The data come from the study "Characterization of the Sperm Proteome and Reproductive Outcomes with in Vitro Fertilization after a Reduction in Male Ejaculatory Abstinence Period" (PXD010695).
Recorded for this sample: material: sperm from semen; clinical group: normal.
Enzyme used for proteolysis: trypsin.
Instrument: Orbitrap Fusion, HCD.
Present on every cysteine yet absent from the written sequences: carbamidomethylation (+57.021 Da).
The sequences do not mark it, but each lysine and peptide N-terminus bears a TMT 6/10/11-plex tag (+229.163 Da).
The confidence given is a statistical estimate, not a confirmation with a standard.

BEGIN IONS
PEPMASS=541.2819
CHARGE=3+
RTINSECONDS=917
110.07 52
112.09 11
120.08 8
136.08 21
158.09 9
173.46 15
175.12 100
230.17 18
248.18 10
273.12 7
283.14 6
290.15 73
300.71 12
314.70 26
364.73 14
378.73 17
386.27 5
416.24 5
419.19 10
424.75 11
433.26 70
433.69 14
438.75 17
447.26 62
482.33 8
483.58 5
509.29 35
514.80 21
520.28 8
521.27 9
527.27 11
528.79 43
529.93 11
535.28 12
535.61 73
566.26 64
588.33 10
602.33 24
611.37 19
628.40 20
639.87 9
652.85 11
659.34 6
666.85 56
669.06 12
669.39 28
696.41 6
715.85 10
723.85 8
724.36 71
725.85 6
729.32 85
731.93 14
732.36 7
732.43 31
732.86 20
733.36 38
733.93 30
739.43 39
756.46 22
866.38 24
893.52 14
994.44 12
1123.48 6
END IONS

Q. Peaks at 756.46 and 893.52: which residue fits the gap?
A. Gap 137.06: histidine (H), residue mass 137.06.

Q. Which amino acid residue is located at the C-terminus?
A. Residue: arginine (R).

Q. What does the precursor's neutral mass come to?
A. 1620.824 Da, i.e. (m/z − 1.00728) × 3.

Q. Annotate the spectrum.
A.
m/z 175.12: y(1)
m/z 290.15: y(2)
m/z 419.19: y(3)
m/z 566.26: y(4)
m/z 729.32: y(5)
m/z 866.38: y(6)
m/z 433.69: y(6)^2+
m/z 994.44: y(7)
m/z 1123.48: y(8)
m/z 386.27: b(1)
m/z 628.40: b(3)
m/z 314.70: b(3)^2+
m/z 756.46: b(4)
m/z 378.73: b(4)^2+
m/z 893.52: b(5)
m/z 447.26: b(5)^2+
m/z 528.79: b(6)^2+
m/z 602.33: b(7)^2+
m/z 666.85: b(8)^2+
m/z 724.36: b(9)^2+
m/z 158.09: y(1)-17
m/z 273.12: y(2)-17
m/z 482.33: b(2)-17
m/z 611.37: b(3)-17
m/z 739.43: b(4)-17
m/z 438.75: b(5)-17^2+
m/z 520.28: b(6)-17^2+
m/z 715.85: b(9)-17^2+
m/z 535.28: precursor-18^3+
m/z 535.61: precursor-17^3+
m/z 110.07: immonium H
m/z 112.09: immonium R-17
m/z 120.08: immonium F
m/z 136.08: immonium Y
m/z 230.17: intact tag

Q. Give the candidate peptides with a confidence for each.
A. RIEQHYFEDR [0.99]

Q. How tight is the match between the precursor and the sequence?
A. The calculated m/z comes out at 541.2810, for an error of +1.7 ppm.

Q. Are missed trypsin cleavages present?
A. 1; cleavage was missed after R1.

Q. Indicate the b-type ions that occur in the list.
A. b1, b3, b4, b5, b6, b7, b8 and b9.